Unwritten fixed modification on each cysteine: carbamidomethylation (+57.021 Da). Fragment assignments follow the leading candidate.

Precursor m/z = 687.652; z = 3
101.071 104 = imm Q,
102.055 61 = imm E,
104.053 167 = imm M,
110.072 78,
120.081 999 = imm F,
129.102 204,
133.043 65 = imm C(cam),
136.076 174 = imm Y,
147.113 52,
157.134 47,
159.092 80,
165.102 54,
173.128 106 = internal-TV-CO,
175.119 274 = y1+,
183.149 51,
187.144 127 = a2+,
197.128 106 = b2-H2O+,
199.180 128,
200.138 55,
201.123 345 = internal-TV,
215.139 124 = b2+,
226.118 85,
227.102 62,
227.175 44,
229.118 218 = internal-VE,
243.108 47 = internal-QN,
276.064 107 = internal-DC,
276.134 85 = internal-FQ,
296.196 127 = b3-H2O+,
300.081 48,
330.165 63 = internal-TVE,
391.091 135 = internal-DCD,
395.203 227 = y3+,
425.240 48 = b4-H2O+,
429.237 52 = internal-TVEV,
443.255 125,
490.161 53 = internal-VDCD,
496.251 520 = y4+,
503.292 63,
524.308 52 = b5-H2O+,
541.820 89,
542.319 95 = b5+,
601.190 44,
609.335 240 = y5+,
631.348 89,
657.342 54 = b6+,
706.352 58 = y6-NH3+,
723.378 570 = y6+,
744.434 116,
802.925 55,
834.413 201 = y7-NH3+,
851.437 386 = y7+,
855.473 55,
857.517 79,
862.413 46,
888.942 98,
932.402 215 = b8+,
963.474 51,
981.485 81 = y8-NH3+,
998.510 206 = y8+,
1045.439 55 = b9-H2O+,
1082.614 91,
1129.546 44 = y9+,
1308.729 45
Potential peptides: {"LTVEVDCDMFQNLTGYR": "99%"}
Mods: only the fixed ones
Molecular formula: C88H137N23O30S2
Explained intensity: 76%
Protein: Protein 4.2 (Epb42, P49222)
Location: 664-680
Protein's organism: Mus musculus
Order not shown by the fragments: L1-T2, V3-V5, C7-D8, G15-Y16

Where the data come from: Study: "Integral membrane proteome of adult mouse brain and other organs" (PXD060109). Sample source (organism): Mus musculus. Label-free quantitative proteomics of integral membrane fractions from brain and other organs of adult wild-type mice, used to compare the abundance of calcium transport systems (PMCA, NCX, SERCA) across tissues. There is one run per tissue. Experimental condition: genotype: wild type; material: heart; extract: integral membrane fraction (carbonate-extracted); time: adult. Protease for the digest: trypsin.